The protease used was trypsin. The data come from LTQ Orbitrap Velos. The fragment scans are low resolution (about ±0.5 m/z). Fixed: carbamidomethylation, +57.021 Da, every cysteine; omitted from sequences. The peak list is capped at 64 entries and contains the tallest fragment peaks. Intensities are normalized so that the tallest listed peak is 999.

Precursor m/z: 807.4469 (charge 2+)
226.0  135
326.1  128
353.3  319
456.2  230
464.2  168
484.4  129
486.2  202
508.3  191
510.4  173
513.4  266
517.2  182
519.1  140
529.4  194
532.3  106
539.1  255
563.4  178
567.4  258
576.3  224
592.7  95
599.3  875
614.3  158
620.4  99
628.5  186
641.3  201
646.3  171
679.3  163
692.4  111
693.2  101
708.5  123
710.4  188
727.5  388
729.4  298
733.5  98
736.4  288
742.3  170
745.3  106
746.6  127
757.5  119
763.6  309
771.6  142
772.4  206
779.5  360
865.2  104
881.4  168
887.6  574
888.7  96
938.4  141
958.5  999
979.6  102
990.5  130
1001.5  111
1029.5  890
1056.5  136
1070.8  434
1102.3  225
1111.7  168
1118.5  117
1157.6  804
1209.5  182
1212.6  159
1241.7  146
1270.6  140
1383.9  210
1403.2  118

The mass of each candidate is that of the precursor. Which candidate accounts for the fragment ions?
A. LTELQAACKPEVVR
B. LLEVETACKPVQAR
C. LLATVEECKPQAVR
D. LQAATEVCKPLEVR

Choice A (LTELQAACKPEVVR).

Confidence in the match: high
Ions assigned: 326.1 = b3-H2O, 484.4 = y4-H2O, 567.4 = b5-H2O, 599.3 = y5, 628.5 = a6, 710.4 = b7-NH3 or y6-NH3, 727.5 = y6 or b7, 887.6 = y7, 888.7 = y7 isotope, 958.5 = y8, 1029.5 = y9, 1157.6 = y10, 1241.7 = b11, 1270.6 = y11